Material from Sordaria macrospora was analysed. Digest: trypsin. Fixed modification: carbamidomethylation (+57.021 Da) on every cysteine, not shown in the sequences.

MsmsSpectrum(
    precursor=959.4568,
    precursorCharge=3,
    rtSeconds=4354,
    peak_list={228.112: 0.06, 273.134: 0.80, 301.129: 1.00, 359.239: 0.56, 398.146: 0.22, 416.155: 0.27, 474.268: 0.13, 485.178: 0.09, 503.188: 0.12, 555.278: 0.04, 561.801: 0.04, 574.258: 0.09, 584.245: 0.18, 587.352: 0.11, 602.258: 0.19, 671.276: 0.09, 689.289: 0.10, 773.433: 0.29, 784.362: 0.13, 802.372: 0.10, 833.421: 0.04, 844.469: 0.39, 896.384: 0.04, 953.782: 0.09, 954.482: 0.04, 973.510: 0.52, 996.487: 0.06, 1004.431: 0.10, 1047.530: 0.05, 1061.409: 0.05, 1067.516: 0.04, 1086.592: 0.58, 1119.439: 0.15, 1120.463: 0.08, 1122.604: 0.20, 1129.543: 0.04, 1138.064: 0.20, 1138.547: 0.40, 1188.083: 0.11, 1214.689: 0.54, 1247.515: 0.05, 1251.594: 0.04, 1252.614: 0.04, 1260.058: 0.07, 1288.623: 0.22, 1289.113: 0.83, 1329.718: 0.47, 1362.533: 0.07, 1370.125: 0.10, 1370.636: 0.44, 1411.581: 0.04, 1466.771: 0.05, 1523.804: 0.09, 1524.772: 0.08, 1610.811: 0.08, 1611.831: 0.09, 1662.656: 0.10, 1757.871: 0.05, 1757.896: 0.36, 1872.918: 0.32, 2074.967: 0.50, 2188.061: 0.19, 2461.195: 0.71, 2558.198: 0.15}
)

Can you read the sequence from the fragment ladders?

For precursor m/z 959.4568 and charge 3+: neutral mass 2875.349 Da.

Start at 19.018 (water plus a proton) and follow the y series from the C-terminus:
y? 359.239: +340.221 = residues left unassigned
y? 474.268: +115.029 = D
y? 587.352: +113.084 = L/I
y? 773.433: +186.081 = W
y? 844.469: +71.036 = A
y? 973.510: +129.041 = E
y? 1086.592: +113.082 = L/I
y? 1214.689: +128.097 = K
y? 1329.718: +115.029 = D
y? 1466.771: +137.053 = H
y? 1523.804: +57.033 = G
y? 1757.896: +234.092 = maybe A + Y, or F + S, or H + P; order not shown
y? 1872.918: +115.022 = D
y? 2074.967: +202.049 = maybe D + S; order not shown
y? 2188.061: +113.094 = L/I
y? 2461.195: +273.134 = maybe C(+57.02) + L/I; order not shown
Beyond the last y ion, up to the whole peptide (MH+): 415.16 = residues left unassigned

The b ladder begins at 1.007 (a proton) and is read from the N-terminus:
b2 301.129: +300.122 = maybe H + Y, or N + W; order not shown
b3 416.155: +115.026 = D
b4 503.188: +87.033 = S
b5 602.258: +99.070 = V
b6 689.289: +87.031 = S
b7 802.372: +113.083 = L/I
b9 1004.431: +202.059 = maybe A + M, or D + S; order not shown
b10 1119.439: +115.008 = D
b? 1662.656: +543.217 = residues left unassigned

The steps fix [gap 300.122]DSVSL[gap 202.059]D[gap 234.092]GHDKLEAWLD[gap 340.221], where a mass stands for residues that they leave open. L = Leu or Ile.

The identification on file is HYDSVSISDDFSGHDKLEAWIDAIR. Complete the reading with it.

HY accounts for the 300.122 gap (calc. 300.122).
SD accounts for the 202.059 gap (calc. 202.059).
FS accounts for the 234.092 gap (calc. 234.100).
AIR accounts for the 340.221 gap (calc. 340.222).
Its calculated mass is 2875.341 Da, and the precursor gives 2875.349.

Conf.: 99%
Annotated peaks:
- b2, 301.129
- a2, 273.134
- y22, 2461.195
- y9, 1086.592
- y3, 359.239
- y10, 1214.689
- y8, 973.510
- y18, 2074.967
- y11, 1329.718
- y7, 844.469
- y15, 1757.896
- y16, 1872.918
- y6, 773.433
- b3, 416.155
- b3-H2O, 398.146
- y23 2+, 1288.623
- y20 2+, 1138.064
- y19, 2188.061
- b5, 602.258
- b5-H2O, 584.245
- y23-H2O, 2558.198
- b10, 1119.439
- b7-H2O, 784.362
- y4, 474.268
- b4, 503.188
- y5, 587.352
- b9, 1004.431
- b6, 689.289
- y24 2+, 1370.125
- b7, 802.372
- b15, 1662.656
- b6-H2O, 671.276
- prec-NH3 3+, 953.782
- a5, 574.258
- y13, 1523.804
- b4-H2O, 485.178
- y14, 1610.811
- y12, 1466.771
- y20-NH3 2+, 1129.543